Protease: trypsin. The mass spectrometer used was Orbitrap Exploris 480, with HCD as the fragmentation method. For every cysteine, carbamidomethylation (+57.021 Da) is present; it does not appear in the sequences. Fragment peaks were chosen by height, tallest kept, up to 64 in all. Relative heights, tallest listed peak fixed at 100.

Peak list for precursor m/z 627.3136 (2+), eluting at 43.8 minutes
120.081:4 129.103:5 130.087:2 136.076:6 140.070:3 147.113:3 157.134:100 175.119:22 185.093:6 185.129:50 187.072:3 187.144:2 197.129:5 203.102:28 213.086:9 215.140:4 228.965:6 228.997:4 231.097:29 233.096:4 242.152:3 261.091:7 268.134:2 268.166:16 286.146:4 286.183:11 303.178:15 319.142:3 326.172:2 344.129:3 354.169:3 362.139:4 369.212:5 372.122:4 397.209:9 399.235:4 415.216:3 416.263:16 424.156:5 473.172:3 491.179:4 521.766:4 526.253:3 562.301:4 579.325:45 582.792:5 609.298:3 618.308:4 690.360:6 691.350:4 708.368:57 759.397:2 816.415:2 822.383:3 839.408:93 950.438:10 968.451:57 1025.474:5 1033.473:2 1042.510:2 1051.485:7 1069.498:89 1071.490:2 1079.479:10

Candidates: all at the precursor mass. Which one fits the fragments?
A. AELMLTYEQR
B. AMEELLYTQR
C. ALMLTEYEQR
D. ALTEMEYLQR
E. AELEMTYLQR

D, that is, ALTEMEYLQR. The counts of b and y ions that match are 2 for A, 2 for B, 4 for C, 10 for D and 4 for E.

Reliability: confident
Interpreted peaks: 175.119 y1, 303.178 y2, 416.263 y3, 579.325 y4, 708.368 y5, 839.408 y6, 968.451 y7, 1069.498 y8, 185.129 b2, 415.216 b4, 399.235 y3-17, 562.301 y4-17, 690.360 y5-18, 822.383 y6-17, 950.438 y7-18, 1051.485 y8-18, 526.253 y8-18^2+, 582.792 y9-18^2+, 268.166 b3-18, 397.209 b4-18, 157.134 a2, 618.308 parent-18^2+, 187.144 internal-LT-28, 197.129 internal-LT-18, 203.102 internal-TE-28, 213.086 internal-TE-18, 215.140 internal-LT, 231.097 internal-TE, 233.096 internal-EM-28, 242.152 internal-LQ, 261.091 internal-EM, 344.129 internal-TEM-18, 362.139 internal-TEM, 424.156 internal-MEY, 491.179 internal-TEME, 136.076 imm. Y